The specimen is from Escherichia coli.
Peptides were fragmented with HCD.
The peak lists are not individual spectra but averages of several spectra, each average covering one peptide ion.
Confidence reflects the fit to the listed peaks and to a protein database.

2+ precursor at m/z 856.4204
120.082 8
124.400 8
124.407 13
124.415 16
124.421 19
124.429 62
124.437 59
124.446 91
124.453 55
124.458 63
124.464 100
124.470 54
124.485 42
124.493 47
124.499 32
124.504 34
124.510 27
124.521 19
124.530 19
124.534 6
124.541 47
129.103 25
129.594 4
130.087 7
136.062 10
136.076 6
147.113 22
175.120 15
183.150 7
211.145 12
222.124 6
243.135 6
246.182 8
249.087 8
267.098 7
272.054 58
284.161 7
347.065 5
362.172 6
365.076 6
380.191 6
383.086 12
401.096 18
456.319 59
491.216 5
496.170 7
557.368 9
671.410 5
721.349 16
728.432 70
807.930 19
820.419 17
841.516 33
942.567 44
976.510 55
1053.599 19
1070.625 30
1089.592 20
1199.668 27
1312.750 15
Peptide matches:
1) MS(ph)TLEQTIGNTPLVK, probability 0.70
2) MST(ph)LEQTIGNTPLVK, probability 0.30
Source protein: Cysteine synthase B (cysM, P16703); Location: 1-15; Species: Escherichia coli
Fragment matches for the leading candidate: 129.10 = y_1-H2O, 130.09 = y_1-NH3, 147.11 = y_1, 246.18 = y_2, 456.32 = y_4, 557.37 = y_5, 671.41 = y_6, 728.43 = y_7, 841.52 = y_8, 942.57 = y_9, 1053.60 = y_10-NH3, 1070.63 = y_10, 1199.67 = y_11, 1312.75 = y_12